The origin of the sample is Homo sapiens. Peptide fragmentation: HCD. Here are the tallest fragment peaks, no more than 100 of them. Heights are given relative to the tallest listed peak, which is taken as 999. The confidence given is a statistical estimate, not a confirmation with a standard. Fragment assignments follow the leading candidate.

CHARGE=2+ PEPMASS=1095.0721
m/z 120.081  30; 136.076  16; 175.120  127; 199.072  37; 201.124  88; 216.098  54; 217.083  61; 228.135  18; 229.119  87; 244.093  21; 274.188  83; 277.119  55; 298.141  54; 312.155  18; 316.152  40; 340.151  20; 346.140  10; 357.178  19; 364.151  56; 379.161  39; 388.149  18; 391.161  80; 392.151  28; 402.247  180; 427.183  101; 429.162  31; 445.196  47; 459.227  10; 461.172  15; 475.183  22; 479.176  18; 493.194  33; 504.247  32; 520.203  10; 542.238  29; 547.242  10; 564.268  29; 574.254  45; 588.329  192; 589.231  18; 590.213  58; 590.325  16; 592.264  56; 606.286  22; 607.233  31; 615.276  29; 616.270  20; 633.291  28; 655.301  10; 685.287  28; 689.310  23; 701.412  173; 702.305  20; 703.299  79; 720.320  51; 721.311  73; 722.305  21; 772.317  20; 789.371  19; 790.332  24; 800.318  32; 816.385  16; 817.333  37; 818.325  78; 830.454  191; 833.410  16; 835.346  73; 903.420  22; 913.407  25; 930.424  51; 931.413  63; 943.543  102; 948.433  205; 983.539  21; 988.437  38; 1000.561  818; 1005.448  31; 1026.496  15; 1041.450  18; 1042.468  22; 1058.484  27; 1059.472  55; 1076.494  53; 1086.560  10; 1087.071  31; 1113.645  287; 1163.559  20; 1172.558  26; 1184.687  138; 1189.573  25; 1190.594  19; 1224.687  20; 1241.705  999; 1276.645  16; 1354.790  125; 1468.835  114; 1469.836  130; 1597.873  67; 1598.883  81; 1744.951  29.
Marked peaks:
120.081,immonium F
175.120,y1
199.072,int SE-H2O
201.124,a2
216.098,int EN-CO
217.083,int SE
228.135,int NI
229.119,b2
244.093,int EN
274.188,y2
277.119,int EF
298.141,b3-H2O
316.152,b3
346.140,int SEF-H2O
357.178,int ENI
364.151,int SEF
391.161,int FEN
402.247,y3
427.183,b4-H2O
445.196,b4
493.194,int SEFE
504.247,int FENI
520.203,int EFEN
564.268,a5
574.254,b5-H2O
588.329,y4
592.264,b5
701.412,y5
703.299,b6-H2O
721.311,b6
817.333,b7-H2O
818.325,b7-NH3
830.454,y6
835.346,b7
930.424,b8-H2O
931.413,b8-NH3
943.543,y7
948.433,b8
983.539,y8-NH3
988.437,b9-NH3
1000.561,y8
1005.448,b9
1058.484,b10-H2O
1059.472,b10-NH3
1076.494,b10
1086.560,parent-NH3^2
1113.645,y9
1172.558,b11-NH3
1184.687,y10
1189.573,b11
1224.687,y11-NH3
1241.705,y11
1354.790,y12
1468.835,y13
1469.836,y13 13C
1597.873,y14
1598.883,y14 13C
1744.951,y15
Leading candidate: DLSEFENIGAIGLELWQVR (confidence 99%)
Calculated mass: 2188.1164 Da
Cleavages seen: 17 of 18
Protein match: Calreticulin-3 (CALR3, Q96L12)